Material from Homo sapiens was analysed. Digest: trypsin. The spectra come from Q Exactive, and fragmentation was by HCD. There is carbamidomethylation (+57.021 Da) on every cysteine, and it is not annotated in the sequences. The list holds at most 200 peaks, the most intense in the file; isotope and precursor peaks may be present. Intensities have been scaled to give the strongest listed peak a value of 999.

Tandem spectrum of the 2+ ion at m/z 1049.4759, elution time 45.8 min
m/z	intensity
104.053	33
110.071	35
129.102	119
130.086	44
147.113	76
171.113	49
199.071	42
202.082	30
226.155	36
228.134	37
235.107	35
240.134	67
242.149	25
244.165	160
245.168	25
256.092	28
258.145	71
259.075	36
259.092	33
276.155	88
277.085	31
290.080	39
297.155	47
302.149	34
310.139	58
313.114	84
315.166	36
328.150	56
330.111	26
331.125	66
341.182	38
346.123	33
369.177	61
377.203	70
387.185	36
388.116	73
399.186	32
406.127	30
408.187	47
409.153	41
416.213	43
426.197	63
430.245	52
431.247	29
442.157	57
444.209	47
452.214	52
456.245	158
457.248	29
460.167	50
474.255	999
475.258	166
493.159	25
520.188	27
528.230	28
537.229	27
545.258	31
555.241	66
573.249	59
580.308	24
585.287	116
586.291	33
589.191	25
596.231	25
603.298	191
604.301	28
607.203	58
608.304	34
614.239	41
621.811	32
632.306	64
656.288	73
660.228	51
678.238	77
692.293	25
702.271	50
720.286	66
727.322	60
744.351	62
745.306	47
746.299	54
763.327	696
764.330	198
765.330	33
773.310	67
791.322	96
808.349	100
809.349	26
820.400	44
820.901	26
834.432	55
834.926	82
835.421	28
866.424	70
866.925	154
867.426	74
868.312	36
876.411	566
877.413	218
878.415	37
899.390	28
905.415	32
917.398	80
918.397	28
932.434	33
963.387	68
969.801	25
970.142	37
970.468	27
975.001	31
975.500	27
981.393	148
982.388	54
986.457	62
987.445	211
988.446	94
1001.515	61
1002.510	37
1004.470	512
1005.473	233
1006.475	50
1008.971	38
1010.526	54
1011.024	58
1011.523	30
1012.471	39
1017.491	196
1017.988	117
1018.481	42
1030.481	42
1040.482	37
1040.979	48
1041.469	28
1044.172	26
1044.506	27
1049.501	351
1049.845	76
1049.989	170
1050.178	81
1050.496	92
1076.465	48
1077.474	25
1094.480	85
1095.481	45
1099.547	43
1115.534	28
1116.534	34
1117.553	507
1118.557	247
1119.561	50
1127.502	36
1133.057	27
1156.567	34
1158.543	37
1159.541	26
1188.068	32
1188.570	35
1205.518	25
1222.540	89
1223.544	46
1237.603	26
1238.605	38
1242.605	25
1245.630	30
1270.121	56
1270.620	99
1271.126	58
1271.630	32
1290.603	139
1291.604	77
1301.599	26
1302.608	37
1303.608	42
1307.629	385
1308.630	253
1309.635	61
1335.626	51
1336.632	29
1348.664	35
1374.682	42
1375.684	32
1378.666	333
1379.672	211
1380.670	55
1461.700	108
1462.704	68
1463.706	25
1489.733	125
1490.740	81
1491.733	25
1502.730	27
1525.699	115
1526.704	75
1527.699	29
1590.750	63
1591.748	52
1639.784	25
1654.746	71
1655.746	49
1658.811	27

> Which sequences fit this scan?
IGGSEEM[+15.9949]AW[+3.9949]LQICEPTEK
Conf.: 90%
Alternatives: -

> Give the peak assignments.
104.053 is immonium M, 129.102 is y1-H2O, 130.086 is y1-NH3, 147.113 is y1, 171.113 is b2, 202.082 is internal GGS, 228.134 is b3, 242.149 is internal LQ, 258.145 is y2-H2O, 259.075 is internal EM[+15.9949]-H2O, 259.092 is internal EE, 276.155 is y2, 277.085 is internal EM[+15.9949], 290.080 is internal CE, 297.155 is b4-H2O, 310.139 is internal EPT-H2O, 315.166 is b4, 328.150 is internal EPT, 331.125 is internal GGSE, 346.123 is internal SEE, 377.203 is y3, 388.116 is internal EEM[+15.9949]-H2O, 406.127 is internal EEM[+15.9949], 409.153 is internal M[+15.9949]AW[+3.9949], 416.213 is a5, 426.197 is b5-H2O, 444.209 is b5, 456.245 is y4-H2O, 457.248 is y4-H2O isotope, 474.255 is y4, 475.258 is y4 isotope, 493.159 is internal SEEM[+15.9949], 545.258 is a6, 555.241 is b6-H2O, 573.249 is b6, 585.287 is y5-H2O, 586.291 is y5-H2O isotope, 603.298 is y5, 604.301 is y5 isotope, 656.288 is b7-CH4SO, 692.293 is a7, 702.271 is b7-H2O, 720.286 is b7, 727.322 is b8-CH4SO, 746.299 is y6-NH3, 763.327 is y6, 764.330 is y6 isotope, 765.330 is y6 2nd isotope, 773.310 is b8-H2O, 791.322 is b8, 876.411 is y7, 877.413 is y7 isotope, 878.415 is y7 2nd isotope, 917.398 is b9-CH4SO, 918.397 is b9-CH4SO isotope, 963.387 is b9-H2O, 981.393 is b9, 982.388 is b9 isotope, 986.457 is y8-H2O, 987.445 is y8-NH3, 988.446 is y8-NH3 isotope, 1004.470 is y8, 1005.473 is y8 isotope, 1006.475 is y8 2nd isotope, 1030.481 is b10-CH4SO, 1076.465 is b10-H2O, 1077.474 is b10-H2O isotope, 1094.480 is b10, 1095.481 is b10 isotope, 1099.547 is y9-H2O, 1117.553 is y9, 1118.557 is y9 isotope, 1119.561 is y9 2nd isotope, 1158.543 is b11-CH4SO, 1159.541 is b11-CH4SO isotope, 1205.518 is b11-NH3, 1222.540 is b11, 1223.544 is b11 isotope, 1271.630 is b12-CH4SO, 1290.603 is y10-NH3, 1291.604 is y10-NH3 isotope, 1307.629 is y10, 1308.630 is y10 isotope, 1309.635 is y10 2nd isotope, 1335.626 is b12, 1336.632 is b12 isotope, 1378.666 is y11, 1379.672 is y11 isotope, 1380.670 is y11 2nd isotope, 1461.700 is y12-CH4SO, 1462.704 is y12-CH4SO isotope, 1463.706 is y12-CH4SO 2nd isotope, 1525.699 is y12, 1526.704 is y12 isotope, 1527.699 is y12 2nd isotope, 1590.750 is y13-CH4SO, 1591.748 is y13-CH4SO isotope, 1654.746 is y13, 1655.746 is y13 isotope

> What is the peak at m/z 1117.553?
Assignment for m/z 1117.553: y9, i.e. the last 9 residues (LQICEPTEK), charge 1+.

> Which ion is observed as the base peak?
The ion observed at m/z 474.255 is y4. It represents the last 4 residues (PTEK), charge 1+.